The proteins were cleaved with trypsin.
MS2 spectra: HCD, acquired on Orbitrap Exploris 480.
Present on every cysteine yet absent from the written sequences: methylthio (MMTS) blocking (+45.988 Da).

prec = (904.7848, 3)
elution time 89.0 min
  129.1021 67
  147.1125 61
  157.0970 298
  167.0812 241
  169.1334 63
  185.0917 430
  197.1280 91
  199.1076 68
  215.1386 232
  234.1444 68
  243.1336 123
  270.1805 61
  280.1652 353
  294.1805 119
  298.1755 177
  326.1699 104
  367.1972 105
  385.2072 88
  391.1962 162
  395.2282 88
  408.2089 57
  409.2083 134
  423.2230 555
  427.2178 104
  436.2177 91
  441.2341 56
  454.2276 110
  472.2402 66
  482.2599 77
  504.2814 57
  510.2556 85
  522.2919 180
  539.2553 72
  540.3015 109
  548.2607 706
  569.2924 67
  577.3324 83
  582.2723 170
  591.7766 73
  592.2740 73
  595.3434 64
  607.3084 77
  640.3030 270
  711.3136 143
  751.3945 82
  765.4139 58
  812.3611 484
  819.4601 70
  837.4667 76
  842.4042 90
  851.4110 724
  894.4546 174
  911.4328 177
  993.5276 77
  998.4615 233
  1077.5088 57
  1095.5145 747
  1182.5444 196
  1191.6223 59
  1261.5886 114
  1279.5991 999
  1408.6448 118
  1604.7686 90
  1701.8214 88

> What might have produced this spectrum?
ELPSLPTVSSPPVEPSPSVTESSSSSK - 99%

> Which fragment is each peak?
147.1125,y1
234.1444,y2
408.2089,y4
582.2723,y6
711.3136,y7
812.3611,y8
911.4328,y9
998.4615,y10
1095.5145,y11
548.2607,y11²⁺
1182.5444,y12
591.7766,y12²⁺
1279.5991,y13
640.3030,y13²⁺
1408.6448,y14
1604.7686,y16
1701.8214,y17
851.4110,y17²⁺
243.1336,b2
427.2178,b4
540.3015,b5
837.4667,b8
129.1021,y1-H2O
1077.5088,y11-H2O
539.2553,y11-H2O²⁺
1261.5886,y13-H2O
842.4042,y17-H2O²⁺
409.2083,b4-H2O
522.2919,b5-H2O
819.4601,b8-H2O
993.5276,b10-H2O
215.1386,a2
157.0970,internal-PS-CO
167.0812,internal-PS-H2O
169.1334,internal-PV-CO
185.0917,internal-PS
197.1280,internal-PV
199.1076,internal-PT
280.1652,internal-LPS-H2O
294.1805,internal-PPV
298.1755,internal-LPS
326.1699,internal-PVE
385.2072,internal-PTVS
395.2282,internal-PSLP
423.2230,internal-PPVE
472.2402,internal-PTVSS
510.2556,internal-PVEPS
569.2924,internal-PTVSSP
595.3434,internal-PSLPTV
607.3084,internal-PPVEPS
592.2740,y12²⁺+i